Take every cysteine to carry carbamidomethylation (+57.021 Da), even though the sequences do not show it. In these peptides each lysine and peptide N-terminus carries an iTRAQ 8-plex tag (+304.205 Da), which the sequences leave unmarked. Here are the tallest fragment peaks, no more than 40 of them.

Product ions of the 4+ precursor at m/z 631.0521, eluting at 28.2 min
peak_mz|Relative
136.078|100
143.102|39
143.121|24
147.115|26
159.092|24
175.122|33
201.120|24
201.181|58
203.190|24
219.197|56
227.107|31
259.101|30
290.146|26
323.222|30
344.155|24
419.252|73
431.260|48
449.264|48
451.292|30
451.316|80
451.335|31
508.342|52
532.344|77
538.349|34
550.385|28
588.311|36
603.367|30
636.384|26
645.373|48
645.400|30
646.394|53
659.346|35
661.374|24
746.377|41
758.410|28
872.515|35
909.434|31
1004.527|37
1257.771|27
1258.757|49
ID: NIEVEDLGTSSYYSAGAEVGR [very likely]
Calculated mass: 2520.2287 Da; Matched intensity: 29%; Cleavages seen: 8 of 20; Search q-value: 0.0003
Ion assignments:
imm. Y 136.078
b2 532.344
b1 419.252
y8 746.377
b6 1004.527
y6 588.311
y7 659.346
y9 909.434
b3 661.374

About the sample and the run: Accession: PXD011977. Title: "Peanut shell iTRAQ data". Material from Arachis hypogaea was analysed. The sample: run type: fraction series; material: shell; extract: high-pH reversed-phase peptide fraction; itraq channels: mixed treatment conditions. The protein sample was treated with trypsin for digestion. The measurements were made on TripleTOF 5600.